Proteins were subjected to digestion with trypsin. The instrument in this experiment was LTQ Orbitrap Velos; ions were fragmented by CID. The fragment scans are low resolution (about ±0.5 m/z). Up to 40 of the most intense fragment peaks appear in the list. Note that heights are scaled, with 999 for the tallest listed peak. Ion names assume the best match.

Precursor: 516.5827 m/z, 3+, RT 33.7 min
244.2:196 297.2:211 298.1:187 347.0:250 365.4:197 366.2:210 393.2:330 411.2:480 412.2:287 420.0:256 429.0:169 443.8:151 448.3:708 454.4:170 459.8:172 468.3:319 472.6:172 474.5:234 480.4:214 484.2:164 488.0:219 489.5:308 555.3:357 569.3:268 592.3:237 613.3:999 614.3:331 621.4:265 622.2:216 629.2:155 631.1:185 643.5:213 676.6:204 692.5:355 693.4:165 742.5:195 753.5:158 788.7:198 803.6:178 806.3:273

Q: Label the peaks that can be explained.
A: 365.4: y(3); 613.3: y(5); 742.5: y(6); 429.0: y(7)²⁺; 569.3: y(10)²⁺; 411.2: b(3); 621.4: b(5); 806.3: b(7); 468.3: b(8)²⁺; 592.3: b(10)²⁺; 393.2: b(3)-H2O; 347.0: b(6)²⁺ or y(3)-H2O; 692.5: b(6) or b(12)-H2O²⁺; 614.3: y(5) M+1

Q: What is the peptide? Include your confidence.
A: C(+57.02)LHPLANETFM(+15.99)AK (firm)